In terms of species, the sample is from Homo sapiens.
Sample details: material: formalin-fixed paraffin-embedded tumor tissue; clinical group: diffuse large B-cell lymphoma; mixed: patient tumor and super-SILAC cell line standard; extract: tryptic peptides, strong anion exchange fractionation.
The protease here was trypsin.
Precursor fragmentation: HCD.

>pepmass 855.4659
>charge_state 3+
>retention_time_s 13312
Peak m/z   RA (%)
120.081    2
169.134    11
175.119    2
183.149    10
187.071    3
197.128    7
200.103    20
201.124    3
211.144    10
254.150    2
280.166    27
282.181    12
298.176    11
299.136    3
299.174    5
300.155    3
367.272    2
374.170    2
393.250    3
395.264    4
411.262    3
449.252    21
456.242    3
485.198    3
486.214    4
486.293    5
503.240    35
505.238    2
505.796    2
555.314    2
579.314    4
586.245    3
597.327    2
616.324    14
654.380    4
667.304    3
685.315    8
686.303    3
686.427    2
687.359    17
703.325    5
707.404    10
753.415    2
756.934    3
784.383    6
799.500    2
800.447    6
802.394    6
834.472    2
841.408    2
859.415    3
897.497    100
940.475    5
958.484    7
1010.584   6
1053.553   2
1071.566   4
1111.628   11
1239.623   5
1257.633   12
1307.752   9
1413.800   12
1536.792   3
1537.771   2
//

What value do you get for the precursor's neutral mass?
Taking the proton mass 1.00728 off the m/z and then multiplying by 3 gives 2563.376 Da.

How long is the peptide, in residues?
Length: 26 residues.

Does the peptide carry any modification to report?
Yes; carbamidomethylation on C25.

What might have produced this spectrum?
GGTTGETVVGVLGEPVTLPLALPAC[Carbamidomethyl]R, probability 0.99

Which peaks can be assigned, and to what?
y1 (175.119), y4 (503.240), y5 (616.324), y6 (687.359), y7 (800.447), y8 (897.497), y8 2+ (449.252), y9 (1010.584), y9 2+ (505.796), y10 (1111.628), y12 (1307.752), y12 2+ (654.380), b5 (374.170), b8 (703.325), b9 (802.394), b10 (859.415), b11 (958.484), b12 (1071.566), b14 (1257.633), y4-NH3 (486.214), y5-NH3 2+ (300.155), b4-H2O (299.136), b6-H2O (485.198), b7-H2O (586.245), b8-H2O (685.315), b9-H2O (784.383), b10-H2O (841.408), b11-H2O (940.475), b12-H2O (1053.553), b14-H2O (1239.623), b17-H2O (1536.792), internal PV-CO (169.134), internal LP-CO (183.149), internal GE (187.071), internal PV (197.128), internal TV (201.124), internal LP (211.144), internal PVT-H2O (280.166), internal PLA (282.181), internal PVT (298.176), internal LPLA (395.264), internal PVTL (411.262)

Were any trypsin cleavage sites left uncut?
Zero missed sites.

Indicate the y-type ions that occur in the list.
y1, y4, y5, y6, y7, y8, y9, y10 and y12.

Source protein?
T-lymphocyte surface antigen Ly-9 (LY9, Q9HBG7), residues 250 to 275.